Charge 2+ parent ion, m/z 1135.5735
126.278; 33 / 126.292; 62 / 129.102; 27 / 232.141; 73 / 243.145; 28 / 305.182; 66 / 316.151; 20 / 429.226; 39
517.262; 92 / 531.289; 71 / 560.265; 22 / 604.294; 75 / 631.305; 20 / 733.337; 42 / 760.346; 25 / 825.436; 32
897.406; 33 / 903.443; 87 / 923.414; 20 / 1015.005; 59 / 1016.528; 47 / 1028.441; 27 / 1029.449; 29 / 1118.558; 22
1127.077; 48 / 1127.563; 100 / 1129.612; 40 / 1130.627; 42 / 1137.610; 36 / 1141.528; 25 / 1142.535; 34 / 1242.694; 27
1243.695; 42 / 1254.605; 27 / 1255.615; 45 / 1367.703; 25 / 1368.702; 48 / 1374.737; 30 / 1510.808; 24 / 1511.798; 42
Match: NKWMAEHMLLLGIESPDGTK, 0.99
Mods: none
Theoretical neutral mass: 2269.1235 Da
Mass error: +3.9 ppm
Cleavages seen: 14 of 19
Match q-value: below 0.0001
Peak identities: 129.102 y1-H2O | 243.145 b2 | 305.182 y3 | 429.226 b3 | 517.262 y5 | 560.265 b4 | 604.294 y6 | 631.305 b5 | 733.337 y7 | 760.346 b6 | 897.406 b7 | 903.443 y9 | 1016.528 y10 | 1028.441 b8 | 1029.449 b8 13C | 1129.612 y11 | 1141.528 b9 | 1142.535 b9 13C | 1242.694 y12 | 1243.695 y12 13C | 1254.605 b10 | 1367.703 b11 | 1510.808 y14

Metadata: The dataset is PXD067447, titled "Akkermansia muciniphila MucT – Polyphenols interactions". The biological material was derived from Akkermansia muciniphila ATCC BAA-835. Recorded for this sample: strain: MucT (ATCC BAA-835); material: cells; medium: basal medium; treatment: vehicle control; time: 12 h. Proteolysis was carried out with trypsin. The instrument was Orbitrap Exploris 480, and the fragmentation method was HCD.